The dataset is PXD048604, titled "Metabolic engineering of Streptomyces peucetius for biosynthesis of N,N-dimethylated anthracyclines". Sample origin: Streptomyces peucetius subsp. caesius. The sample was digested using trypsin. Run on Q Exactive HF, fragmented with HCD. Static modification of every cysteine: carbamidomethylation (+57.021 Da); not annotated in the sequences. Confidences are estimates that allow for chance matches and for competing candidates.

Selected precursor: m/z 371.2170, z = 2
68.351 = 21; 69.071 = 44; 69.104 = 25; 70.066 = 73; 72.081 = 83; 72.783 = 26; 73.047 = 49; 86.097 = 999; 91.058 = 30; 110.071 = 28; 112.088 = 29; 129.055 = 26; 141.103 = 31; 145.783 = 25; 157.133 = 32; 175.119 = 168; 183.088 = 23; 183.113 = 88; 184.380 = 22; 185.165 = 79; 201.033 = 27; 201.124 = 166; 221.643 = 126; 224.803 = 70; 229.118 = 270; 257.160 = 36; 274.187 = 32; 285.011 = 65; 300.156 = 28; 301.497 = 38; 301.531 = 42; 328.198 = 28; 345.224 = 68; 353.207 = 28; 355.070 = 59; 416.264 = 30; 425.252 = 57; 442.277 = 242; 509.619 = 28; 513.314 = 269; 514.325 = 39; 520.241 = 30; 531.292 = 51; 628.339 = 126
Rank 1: IDAPAVR 0.98
Calculated monoisotopic mass: 740.4181 Da | Error: +1.8 ppm | Cleavages seen: 6 of 6 | Observed mass: 740.419 Da
Assigned peaks: 175.119 = y1; 274.187 = y2; 345.224 = y3; 442.277 = y4; 221.643 = y4^2; 513.314 = y5; 257.160 = y5^2; 628.339 = y6; 229.118 = b2; 300.156 = b3; 328.198 = y3-NH3; 425.252 = y4-NH3; 201.124 = a2; 70.066 = Imm-P; 72.081 = Imm-V; 86.097 = Imm-L/I; 112.088 = Imm-R-NH3